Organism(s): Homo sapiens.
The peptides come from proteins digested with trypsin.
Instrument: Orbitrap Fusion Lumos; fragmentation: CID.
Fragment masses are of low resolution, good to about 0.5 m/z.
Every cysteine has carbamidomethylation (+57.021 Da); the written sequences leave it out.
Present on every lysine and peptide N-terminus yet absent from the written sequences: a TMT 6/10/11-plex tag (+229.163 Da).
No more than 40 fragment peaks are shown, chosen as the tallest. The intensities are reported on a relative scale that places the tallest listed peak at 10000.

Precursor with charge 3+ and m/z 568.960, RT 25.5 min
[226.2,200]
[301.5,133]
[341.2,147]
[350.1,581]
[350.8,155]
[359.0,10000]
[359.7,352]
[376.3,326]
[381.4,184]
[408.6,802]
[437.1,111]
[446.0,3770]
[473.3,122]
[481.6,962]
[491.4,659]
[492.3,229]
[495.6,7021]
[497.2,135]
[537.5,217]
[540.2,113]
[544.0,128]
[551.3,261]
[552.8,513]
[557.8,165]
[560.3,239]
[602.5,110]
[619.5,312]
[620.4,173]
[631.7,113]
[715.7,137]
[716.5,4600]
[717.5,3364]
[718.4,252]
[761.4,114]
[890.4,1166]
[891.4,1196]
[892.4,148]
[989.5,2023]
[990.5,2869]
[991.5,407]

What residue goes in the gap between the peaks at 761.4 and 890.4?
Gap 129.0: glutamate (E), residue mass 129.0.

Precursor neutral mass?
Take the m/z, subtract 1.00728, multiply what remains by 3, and you get 1703.858 Da.

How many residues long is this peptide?
It has 11 residues.

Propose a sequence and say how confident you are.
1. GADCQEVPQDK | 99%

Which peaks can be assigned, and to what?
y4++ = 359.0, b7++ = 495.6, y4 = 716.5, b6++ = 446.0, b7 = 989.5, b6 = 890.4, y5++ = 408.6, y2 = 491.4, y1 = 376.3, y3 = 619.5, y2 isotope = 492.3, b5 = 761.4

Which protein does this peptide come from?
Transcriptional regulator ATRX (ATRX, P46100), residues 602 to 612.

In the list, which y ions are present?
y1, y2, y3, y4 and y5.

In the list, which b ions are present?
b5, b6 and b7.

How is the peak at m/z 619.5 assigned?
m/z 619.5 is due to y3, that is, the last 3 residues (QDK), charge 1+.